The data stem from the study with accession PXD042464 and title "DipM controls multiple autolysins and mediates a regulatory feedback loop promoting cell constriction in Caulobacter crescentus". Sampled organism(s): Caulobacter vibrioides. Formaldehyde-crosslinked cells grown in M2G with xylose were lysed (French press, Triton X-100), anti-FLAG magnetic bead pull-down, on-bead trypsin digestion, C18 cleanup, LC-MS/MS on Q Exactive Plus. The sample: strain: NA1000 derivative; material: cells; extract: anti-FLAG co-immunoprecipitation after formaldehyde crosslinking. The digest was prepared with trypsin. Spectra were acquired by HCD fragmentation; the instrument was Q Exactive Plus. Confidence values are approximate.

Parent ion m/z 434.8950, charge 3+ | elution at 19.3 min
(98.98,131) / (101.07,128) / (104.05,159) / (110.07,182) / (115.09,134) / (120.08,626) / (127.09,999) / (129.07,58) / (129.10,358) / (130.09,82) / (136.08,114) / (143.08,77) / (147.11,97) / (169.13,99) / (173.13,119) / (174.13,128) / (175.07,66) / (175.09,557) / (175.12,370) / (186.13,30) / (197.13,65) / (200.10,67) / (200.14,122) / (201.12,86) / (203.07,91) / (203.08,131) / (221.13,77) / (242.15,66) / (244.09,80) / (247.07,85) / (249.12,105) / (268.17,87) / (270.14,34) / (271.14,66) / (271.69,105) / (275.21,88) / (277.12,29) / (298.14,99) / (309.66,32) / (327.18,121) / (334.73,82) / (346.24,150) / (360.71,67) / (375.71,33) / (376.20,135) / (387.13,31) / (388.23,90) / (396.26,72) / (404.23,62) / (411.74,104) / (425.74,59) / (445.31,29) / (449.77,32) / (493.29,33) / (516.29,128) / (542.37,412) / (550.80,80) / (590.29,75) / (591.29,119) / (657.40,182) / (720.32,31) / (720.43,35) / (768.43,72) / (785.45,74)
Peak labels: {"a2": 175.09, "y5": 542.37, "y1-18": 129.10, "y6": 657.40, "imm. M": 104.05, "y3": 346.24, "b2": 203.08, "imm. Q": 101.07, "y5^2": 271.69, "y1": 147.11, "y2": 275.21, "int. PVA": 268.17, "y1-17": 130.09, "y10^2": 550.80, "y7": 785.45, "int. PVAK": 396.26, "y7-17": 768.43, "y9^2": 493.29, "y8^2": 449.77, "b4-18": 387.13, "y4": 445.31}
Assignment: AMDSLQDPVAKK, 99%
PTMs: none; Monoisotopic mass: 1301.6649 Da; Mass error: -1.4 ppm; Share of listed intensity explained: 35%; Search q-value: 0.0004; Source protein: Soluble lytic murein transglycosylase SdpA (sdpA, A0A0H3C7P1); Taxon: Caulobacter vibrioides; Measured neutral mass: 1301.663 Da; Peptide ends: one end was not made by the enzyme; Residues the ladder does not order: A1-M2